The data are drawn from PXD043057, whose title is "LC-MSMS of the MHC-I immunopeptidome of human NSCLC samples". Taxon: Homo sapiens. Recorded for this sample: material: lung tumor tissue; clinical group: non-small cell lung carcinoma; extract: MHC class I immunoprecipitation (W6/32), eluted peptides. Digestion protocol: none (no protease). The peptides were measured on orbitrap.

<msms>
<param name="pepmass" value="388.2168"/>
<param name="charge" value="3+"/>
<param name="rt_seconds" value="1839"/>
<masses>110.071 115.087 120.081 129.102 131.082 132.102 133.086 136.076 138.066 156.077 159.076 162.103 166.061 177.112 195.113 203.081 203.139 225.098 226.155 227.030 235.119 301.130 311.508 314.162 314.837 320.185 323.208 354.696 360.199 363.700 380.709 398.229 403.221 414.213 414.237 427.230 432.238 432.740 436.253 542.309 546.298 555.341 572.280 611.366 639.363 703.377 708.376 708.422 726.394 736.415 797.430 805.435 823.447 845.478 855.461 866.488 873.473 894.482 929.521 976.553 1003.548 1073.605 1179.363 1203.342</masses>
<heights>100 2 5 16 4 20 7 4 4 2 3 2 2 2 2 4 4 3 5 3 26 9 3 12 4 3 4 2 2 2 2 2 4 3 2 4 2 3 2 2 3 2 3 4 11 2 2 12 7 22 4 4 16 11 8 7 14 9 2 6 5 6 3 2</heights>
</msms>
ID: HPPKLYHSAL (confident, 99%)
Modified residues: none
Chemical formula: C55H83N15O13
Explained intensity: 66%
Bond coverage: 6 of 9
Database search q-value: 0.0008
Source protein: Cilia- and flagella-associated protein 97 (CFAP97, Q9P2B7)
Location: 417-426
Species: Homo sapiens
Measured neutral mass: 1161.629 Da
Stretches of unproven order: H1-P2, P3-K4, L5-Y6
Interpreted peaks: 132.102 = y_1; 203.139 = y_2; 427.230 = y_4; 703.377 = y_6; 235.119 = b_2; 736.415 = b_6; 873.473 = b_7; 572.280 = y_5-H2O; 314.162 = b_3-H2O; 555.341 = b_5-H2O; 360.199 = b_6-NH3 2+; 855.461 = b_7-H2O; 708.422 = a_6; 845.478 = a_7; 131.082 = internal SA-CO; 159.076 = internal SA; 195.113 = internal PP; 225.098 = internal HS; 226.155 = internal PK; 301.130 = internal YH; 323.208 = internal PPK; 414.213 = internal LYH; 542.309 = internal KLYH; 639.363 = internal PKLYH; 726.394 = internal PKLYHS; 110.071 = immonium H; 136.076 = immonium Y